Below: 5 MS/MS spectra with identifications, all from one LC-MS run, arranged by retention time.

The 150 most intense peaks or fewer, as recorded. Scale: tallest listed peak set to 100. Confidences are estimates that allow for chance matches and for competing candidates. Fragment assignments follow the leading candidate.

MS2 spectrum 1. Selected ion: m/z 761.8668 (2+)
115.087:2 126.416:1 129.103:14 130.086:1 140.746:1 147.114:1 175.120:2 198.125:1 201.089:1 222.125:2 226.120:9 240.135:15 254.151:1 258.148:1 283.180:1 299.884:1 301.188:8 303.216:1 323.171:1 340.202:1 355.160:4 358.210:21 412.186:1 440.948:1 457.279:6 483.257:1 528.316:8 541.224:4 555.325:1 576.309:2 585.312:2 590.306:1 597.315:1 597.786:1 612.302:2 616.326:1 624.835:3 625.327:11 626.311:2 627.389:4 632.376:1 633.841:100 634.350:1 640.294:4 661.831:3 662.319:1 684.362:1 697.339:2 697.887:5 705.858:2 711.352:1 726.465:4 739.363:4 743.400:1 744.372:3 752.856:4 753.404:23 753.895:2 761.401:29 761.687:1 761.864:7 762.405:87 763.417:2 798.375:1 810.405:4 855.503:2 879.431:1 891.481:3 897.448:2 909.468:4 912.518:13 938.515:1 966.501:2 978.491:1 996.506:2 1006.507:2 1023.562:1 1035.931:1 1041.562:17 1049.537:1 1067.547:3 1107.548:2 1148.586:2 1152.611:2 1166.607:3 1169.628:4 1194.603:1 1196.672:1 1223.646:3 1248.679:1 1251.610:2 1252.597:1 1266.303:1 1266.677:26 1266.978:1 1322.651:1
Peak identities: 175.120 -> y1, 303.216 -> y2, 632.376 -> y5, 891.481 -> y7, 1006.507 -> y8, 1107.548 -> y9, 1194.603 -> y10, 1251.610 -> y11, 626.311 -> y11^2+, 1322.651 -> y12, 661.831 -> y12^2+, 697.339 -> y13^2+, 201.089 -> b2, 528.316 -> y4-NH3, 752.856 -> parent-H2O^2+, 761.864 -> parent^2+
Peptide candidates:
1. EAAGSTDQMSELKR, probability 0.90
Molecular formula: C60H103N19O25S
Calculated monoisotopic mass: 1521.7093 Da
Matched intensity: 8%
Cleavages seen: 10 of 13
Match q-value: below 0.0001
Organism: Acididesulfobacillus acetoxydans
Neutral mass: 1521.719 Da
Likely co-fragmented peptide: EKPQEGEVVAVGPGK [z=2] - 147.114 -> y1, 258.148 -> b2, 301.188 -> y3, 358.210 -> y4, 457.279 -> y5, 483.257 -> b4, 612.302 -> b5, 627.389 -> y7, 798.375 -> b7, 855.503 -> y9, 912.518 -> y10, 996.506 -> b9, 1041.562 -> y11, 1067.547 -> b10, 1169.628 -> y12, 1266.677 -> y13

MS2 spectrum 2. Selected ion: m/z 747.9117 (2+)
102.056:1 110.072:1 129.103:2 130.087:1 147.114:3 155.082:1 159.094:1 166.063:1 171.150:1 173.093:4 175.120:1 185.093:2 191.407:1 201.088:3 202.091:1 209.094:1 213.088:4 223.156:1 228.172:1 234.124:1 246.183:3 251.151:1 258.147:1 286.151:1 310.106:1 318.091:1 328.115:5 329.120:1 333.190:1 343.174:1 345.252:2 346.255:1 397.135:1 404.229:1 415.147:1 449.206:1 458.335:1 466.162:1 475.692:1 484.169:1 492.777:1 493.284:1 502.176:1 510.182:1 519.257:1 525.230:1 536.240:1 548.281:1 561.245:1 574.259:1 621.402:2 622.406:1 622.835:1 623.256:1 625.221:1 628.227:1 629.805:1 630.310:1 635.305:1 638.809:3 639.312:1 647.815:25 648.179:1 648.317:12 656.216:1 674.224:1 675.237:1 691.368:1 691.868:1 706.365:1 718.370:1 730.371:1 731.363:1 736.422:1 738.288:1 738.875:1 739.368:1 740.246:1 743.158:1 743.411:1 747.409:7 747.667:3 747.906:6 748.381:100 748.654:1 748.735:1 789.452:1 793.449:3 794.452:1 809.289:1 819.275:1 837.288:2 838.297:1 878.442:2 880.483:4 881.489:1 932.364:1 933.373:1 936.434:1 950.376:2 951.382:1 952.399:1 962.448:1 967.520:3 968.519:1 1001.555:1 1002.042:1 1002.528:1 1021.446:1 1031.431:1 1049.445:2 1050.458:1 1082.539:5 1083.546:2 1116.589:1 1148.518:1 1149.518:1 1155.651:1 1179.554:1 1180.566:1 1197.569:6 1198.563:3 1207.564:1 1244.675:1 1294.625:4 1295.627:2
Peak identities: 147.114 -> y1, 333.190 -> y2, 404.229 -> y3, 519.257 -> y4, 1002.528 -> y8, 1116.589 -> y9, 1244.675 -> y10, 622.835 -> y10^2+, 691.368 -> y11^2+, 251.151 -> b2, 493.284 -> b4, 129.103 -> y1-H2O, 130.087 -> y1-NH3, 223.156 -> a2, 747.906 -> parent^2+, 102.056 -> Imm-E, 110.072 -> Imm-H, 159.094 -> Imm-W, 691.868 -> y11^2+ 13C
Peptide candidates:
1. LHKNQEILDAWK, probability 0.90
Molecular formula: C68H107N19O19
Calculated monoisotopic mass: 1493.7991 Da
Matched intensity: 7%
Cleavages seen: 8 of 11
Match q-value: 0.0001
Organism: Acididesulfobacillus acetoxydans
Neutral mass: 1493.809 Da

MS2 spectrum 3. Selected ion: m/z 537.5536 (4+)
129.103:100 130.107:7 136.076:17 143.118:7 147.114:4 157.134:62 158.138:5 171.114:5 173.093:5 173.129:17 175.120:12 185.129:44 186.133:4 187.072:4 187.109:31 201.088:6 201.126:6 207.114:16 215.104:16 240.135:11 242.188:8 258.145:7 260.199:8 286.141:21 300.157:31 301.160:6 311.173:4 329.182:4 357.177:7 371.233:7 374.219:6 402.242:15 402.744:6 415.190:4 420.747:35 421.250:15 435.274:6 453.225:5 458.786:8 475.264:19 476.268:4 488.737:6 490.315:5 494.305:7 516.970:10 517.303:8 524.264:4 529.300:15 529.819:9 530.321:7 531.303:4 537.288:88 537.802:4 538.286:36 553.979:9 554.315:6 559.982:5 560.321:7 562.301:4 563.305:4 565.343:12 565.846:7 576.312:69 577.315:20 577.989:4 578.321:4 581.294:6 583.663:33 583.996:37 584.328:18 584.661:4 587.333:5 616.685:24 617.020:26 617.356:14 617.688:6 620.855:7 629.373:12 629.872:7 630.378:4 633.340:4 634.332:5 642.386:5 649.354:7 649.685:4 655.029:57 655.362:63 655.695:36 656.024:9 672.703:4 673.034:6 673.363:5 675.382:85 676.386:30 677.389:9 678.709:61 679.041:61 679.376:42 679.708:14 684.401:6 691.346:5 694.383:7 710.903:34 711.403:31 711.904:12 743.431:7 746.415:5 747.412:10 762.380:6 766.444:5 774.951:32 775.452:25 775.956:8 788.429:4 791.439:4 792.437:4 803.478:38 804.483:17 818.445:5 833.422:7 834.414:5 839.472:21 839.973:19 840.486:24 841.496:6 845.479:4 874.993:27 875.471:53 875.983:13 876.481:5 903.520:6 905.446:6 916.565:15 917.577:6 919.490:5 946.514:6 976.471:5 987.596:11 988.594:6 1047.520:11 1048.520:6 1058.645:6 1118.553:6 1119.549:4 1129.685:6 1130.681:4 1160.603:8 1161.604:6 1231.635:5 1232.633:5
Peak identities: 175.120 -> y1, 374.219 -> y3, 475.264 -> y4, 576.312 -> y5, 675.382 -> y6, 803.478 -> y7, 402.242 -> y7^2+, 916.565 -> y8, 458.786 -> y8^2+, 987.596 -> y9, 494.305 -> y9^2+, 1058.645 -> y10, 529.819 -> y10^2+, 1129.685 -> y11, 565.343 -> y11^2+, 629.373 -> y12^2+, 710.903 -> y13^2+, 774.951 -> y14^2+, 516.970 -> y14^3+, 839.472 -> y15^2+, 559.982 -> y15^3+, 874.993 -> y16^2+, 583.663 -> y16^3+, 616.685 -> y17^3+, 655.029 -> y18^3+, 678.709 -> y19^3+, 185.129 -> b2, 300.157 -> b3, 1160.603 -> b11, 1231.635 -> b12, 620.855 -> y12-NH3^2+, 766.444 -> y14-NH3^2+, 581.294 -> b6-H2O, 157.134 -> a2, 143.118 -> internal VA-CO, 171.114 -> internal VA, 173.093 -> internal TA, 173.129 -> internal VT-CO, 187.072 -> internal AD, 187.109 -> internal DV-CO, 201.088 -> internal AE, 201.126 -> internal VT, 215.104 -> internal DV, 242.188 -> internal LK, 286.141 -> internal ADV, 357.177 -> internal ADVA, 136.076 -> Imm-Y, 158.138 -> a2 13C, 186.133 -> b2 13C, 301.160 -> b3 13C, 402.744 -> y7^2+ 13C, 476.268 -> y4 13C, 517.303 -> y14^3+ 13C, 530.321 -> y10^2+ 13C, 560.321 -> y15^3+ 13C, 565.846 -> y11^2+ 13C, 577.315 -> y5 13C, 578.321 -> y5 13C2, 583.996 -> y16^3+ 13C, 584.328 -> y16^3+ 13C2, 584.661 -> y16^3+ 13C3, 617.020 -> y17^3+ 13C, 617.356 -> y17^3+ 13C2, 617.688 -> y17^3+ 13C3, 629.872 -> y12^2+ 13C, 630.378 -> y12^2+ 13C2, 655.362 -> y18^3+ 13C, 655.695 -> y18^3+ 13C2, 656.024 -> y18^3+ 13C3, 676.386 -> y6 13C, 677.389 -> y6 13C2, 679.041 -> y19^3+ 13C, 679.376 -> y19^3+ 13C2, 679.708 -> y19^3+ 13C3, 711.403 -> y13^2+ 13C, 711.904 -> y13^2+ 13C2, 775.452 -> y14^2+ 13C, 775.956 -> y14^2+ 13C2, 804.483 -> y7 13C, 839.973 -> y15^2+ 13C, 988.594 -> y9 13C, 1130.681 -> y11 13C, 1161.604 -> b11 13C, 1232.633 -> b12 13C
Peptide candidates:
1. IADVAEKYQAAALKVTTAQR, probability 0.99
Molecular formula: C94H159N27O30
Calculated monoisotopic mass: 2146.1746 Da
Matched intensity: 69%
Cleavages seen: 18 of 19
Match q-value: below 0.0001
Organism: Acididesulfobacillus acetoxydans
Neutral mass: 2146.185 Da
Likely co-fragmented peptide: GVTALQMDIK [z=2] - 147.114 -> y1, 258.145 -> b3, 260.199 -> y2, 329.182 -> b4, 747.412 -> y6, 818.445 -> y7

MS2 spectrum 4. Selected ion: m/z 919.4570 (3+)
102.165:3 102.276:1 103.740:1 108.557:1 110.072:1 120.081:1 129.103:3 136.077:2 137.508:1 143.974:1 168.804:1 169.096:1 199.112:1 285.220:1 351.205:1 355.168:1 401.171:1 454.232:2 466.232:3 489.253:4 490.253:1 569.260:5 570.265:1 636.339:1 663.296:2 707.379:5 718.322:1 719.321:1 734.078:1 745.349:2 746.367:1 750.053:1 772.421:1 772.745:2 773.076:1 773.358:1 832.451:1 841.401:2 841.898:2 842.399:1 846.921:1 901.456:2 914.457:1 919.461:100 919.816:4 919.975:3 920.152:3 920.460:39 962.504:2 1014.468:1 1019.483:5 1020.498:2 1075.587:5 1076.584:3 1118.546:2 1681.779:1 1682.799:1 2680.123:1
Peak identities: 489.253 -> y4, 718.322 -> y6, 1019.483 -> y9, 1118.546 -> y10, 1681.779 -> y15, 841.401 -> y15^2+, 962.504 -> b8, 1075.587 -> b9, 129.103 -> y1-H2O, 914.457 -> y8-H2O, 745.349 -> b6-NH3, 919.461 -> parent^3+, 401.171 -> internal PTSD, 120.081 -> Imm-F, 136.077 -> Imm-Y, 490.253 -> y4 13C, 719.321 -> y6 13C, 841.898 -> y15^2+ 13C, 842.399 -> y15^2+ 13C2, 1076.584 -> b9 13C
Peptide candidates:
1. DKKQDFSLIPTSDYVSTLNDPNMK, probability 0.90
Molecular formula: C120H190N30O42S
Calculated monoisotopic mass: 2755.3375 Da
Matched intensity: 58%
Cleavages seen: 6 of 23
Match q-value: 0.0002
Organism: Acididesulfobacillus acetoxydans
Neutral mass: 2755.349 Da

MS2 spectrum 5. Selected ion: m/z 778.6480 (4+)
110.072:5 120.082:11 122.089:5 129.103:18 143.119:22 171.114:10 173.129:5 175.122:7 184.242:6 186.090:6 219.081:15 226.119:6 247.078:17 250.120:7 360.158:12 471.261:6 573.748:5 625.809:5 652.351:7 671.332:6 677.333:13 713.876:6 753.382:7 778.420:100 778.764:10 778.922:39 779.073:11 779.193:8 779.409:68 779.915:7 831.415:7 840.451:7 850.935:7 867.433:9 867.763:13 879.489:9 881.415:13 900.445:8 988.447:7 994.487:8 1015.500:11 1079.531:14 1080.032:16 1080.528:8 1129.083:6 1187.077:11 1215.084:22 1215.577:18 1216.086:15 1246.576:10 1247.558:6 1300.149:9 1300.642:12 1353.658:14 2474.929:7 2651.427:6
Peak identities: 175.122 -> y1, 831.415 -> y7, 1246.576 -> y10, 850.935 -> y15^2+, 1079.531 -> y19^2+, 1129.083 -> y20^2+, 1215.084 -> y22^2+, 1300.149 -> y24^2+, 171.114 -> b2, 143.119 -> a2, 110.072 -> Imm-H, 1080.032 -> y19^2+ 13C, 1080.528 -> y19^2+ 13C2, 1215.577 -> y22^2+ 13C, 1216.086 -> y22^2+ 13C2, 1300.642 -> y24^2+ 13C
Peptide candidates:
1. GIGSVVGIGDVEEAQAALAKHYDEWANGVR, probability 0.90
Molecular formula: C136H211N39O45
Calculated monoisotopic mass: 3110.5421 Da
Matched intensity: 26%
Cleavages seen: 9 of 29
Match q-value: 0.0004
Organism: Acididesulfobacillus acetoxydans
Neutral mass: 3110.563 Da

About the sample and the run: Material from Acididesulfobacillus acetoxydans was analysed. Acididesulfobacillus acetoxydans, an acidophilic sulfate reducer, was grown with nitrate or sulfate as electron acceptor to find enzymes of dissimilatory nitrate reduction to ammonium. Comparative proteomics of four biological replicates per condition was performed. Sample details: strain: DSM 29876; material: cells; medium: anoxic basal medium with glycerol and yeast extract; time: mid-exponential phase; treatment: nitrate as electron acceptor (20 mM nitrate). Proteins were digested with trypsin. Fragmentation: HCD; instrument: Orbitrap Exploris 480.